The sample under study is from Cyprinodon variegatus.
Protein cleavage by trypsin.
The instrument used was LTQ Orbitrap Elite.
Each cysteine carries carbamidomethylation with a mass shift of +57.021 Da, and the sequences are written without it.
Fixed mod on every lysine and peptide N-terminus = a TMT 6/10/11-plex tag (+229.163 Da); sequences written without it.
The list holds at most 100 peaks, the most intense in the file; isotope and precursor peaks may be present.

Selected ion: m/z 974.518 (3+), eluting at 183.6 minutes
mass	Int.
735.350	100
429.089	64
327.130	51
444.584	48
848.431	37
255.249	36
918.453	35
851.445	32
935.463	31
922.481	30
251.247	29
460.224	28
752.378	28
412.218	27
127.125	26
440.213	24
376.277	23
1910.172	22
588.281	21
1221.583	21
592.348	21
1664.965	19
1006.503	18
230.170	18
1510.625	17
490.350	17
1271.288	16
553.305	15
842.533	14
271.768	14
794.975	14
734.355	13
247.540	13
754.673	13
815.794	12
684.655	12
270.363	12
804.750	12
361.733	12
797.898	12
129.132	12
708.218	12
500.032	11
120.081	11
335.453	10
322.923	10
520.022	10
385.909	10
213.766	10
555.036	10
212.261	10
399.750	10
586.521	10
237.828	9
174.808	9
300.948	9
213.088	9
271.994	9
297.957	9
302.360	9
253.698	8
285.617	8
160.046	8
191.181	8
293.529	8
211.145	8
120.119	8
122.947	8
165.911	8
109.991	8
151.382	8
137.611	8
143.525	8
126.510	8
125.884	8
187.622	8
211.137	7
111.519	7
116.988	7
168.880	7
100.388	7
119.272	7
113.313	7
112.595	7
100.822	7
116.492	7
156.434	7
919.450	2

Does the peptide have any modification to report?
No, nothing to report.

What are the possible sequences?
DDQFLSASQLLPDNLIAVCSEK
Probability: 99%

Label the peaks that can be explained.
  376.277 y1
  592.348 y3
  752.378 y4
  851.445 y5
  922.481 y6
  460.224 b2
  588.281 b3
  735.350 b4
  848.431 b5
  935.463 b6
  1006.503 b7
  1221.583 b9
  327.130 PDN internal
  440.213 LPDN internal
  120.081 immonium F
  230.170 intact tag
  127.125 tag reporter
  129.132 tag reporter